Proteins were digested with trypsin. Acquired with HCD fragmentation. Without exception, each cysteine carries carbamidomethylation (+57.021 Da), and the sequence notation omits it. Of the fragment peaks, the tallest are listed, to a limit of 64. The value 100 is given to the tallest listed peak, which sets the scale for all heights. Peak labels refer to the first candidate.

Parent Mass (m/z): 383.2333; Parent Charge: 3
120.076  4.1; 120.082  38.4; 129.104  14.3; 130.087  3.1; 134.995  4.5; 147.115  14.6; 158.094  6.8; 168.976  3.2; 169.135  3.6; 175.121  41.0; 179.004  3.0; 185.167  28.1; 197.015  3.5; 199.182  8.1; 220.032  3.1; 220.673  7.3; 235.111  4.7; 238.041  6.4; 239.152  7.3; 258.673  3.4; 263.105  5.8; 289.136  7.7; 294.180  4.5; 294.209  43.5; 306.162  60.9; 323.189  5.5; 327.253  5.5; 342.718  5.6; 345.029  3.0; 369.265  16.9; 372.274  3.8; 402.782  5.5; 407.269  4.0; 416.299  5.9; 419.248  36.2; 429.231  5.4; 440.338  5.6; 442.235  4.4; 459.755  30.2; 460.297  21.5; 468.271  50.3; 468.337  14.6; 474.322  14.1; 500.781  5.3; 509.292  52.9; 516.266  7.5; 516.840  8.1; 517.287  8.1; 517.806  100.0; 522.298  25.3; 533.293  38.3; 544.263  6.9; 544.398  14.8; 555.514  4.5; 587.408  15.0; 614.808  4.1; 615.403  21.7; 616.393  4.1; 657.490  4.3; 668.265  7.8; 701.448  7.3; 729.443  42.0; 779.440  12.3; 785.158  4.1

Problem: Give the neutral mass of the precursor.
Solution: A neutral mass of 1146.678 Da follows from (m/z − 1.00728) × 3.

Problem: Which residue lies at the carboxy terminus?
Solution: Arginine, symbol R.

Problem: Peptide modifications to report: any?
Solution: No reportable modification.

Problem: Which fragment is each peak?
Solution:
ion	m/z
imm(F)	120.082
y1-NH3	158.094
y1	175.121
a2	185.167
b4(2+)	258.673
y2-NH3	289.136
y2	306.162
y3	419.248
y7-NH3(2+)	459.755
y7(2+)	468.271
y8-NH3(2+)	509.292
y4-NH3	516.266
y8(2+)	517.806
y4	533.293
a5	587.408
b5	615.403
b6	729.443

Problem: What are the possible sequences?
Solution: LVFRVNIMR [fairly high]

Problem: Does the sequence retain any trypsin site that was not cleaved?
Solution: 1, C-terminal to R4.

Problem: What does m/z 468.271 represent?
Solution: mz=468.271; ion=y7(2+); description=the last 7 residues (FRVNIMR), charge 2+

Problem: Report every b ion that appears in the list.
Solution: b4, b5 and b6.